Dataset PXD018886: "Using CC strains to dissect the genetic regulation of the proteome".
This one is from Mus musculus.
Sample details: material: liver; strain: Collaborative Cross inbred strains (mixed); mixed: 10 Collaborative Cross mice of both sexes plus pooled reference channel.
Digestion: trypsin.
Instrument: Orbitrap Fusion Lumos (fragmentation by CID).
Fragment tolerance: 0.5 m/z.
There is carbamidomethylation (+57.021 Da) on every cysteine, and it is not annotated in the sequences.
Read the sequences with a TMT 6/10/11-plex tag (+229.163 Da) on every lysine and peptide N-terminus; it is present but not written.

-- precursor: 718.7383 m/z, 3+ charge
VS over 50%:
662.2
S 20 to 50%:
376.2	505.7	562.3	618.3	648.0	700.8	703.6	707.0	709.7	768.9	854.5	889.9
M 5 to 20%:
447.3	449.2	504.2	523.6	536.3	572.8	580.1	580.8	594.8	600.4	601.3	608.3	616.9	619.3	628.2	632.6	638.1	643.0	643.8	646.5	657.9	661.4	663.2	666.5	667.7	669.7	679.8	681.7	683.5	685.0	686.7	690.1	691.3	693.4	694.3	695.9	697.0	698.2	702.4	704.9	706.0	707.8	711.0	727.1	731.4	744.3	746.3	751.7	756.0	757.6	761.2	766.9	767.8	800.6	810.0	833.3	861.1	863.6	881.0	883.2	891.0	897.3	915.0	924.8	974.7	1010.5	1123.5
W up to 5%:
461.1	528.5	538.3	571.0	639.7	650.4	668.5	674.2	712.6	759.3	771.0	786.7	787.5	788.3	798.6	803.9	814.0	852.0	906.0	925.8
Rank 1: CAPPLEILNGEINGAK (strong)
Modified residues: only the fixed ones
Elemental formula: C89[13C]8H162N22[15N]2O28S
Error: +0.5 ppm
Intensity explained: 27%
Bonds covered: 10 of 15
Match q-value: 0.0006
Source protein: Complement factor H (Cfh, P06909)
Location: 629-644
Species: Mus musculus
Neutral mass: 2153.193 Da
Stretches of unproven order: C1-A2, P3-L5, E6-I7, N9-G10
Peaks accounted for: 376.2: y1, 461.1: b2, 504.2: y3, 562.3: b8²⁺, 572.8: y9²⁺, 618.3: y4, 648.0: b10²⁺, 694.3: y11²⁺, 703.6: b11-H2O²⁺, 731.4: y5, 768.9: b12²⁺, 854.5: b14²⁺, 881.0: b15-H2O²⁺, 889.9: b15²⁺, 1010.5: b7, 1123.5: b8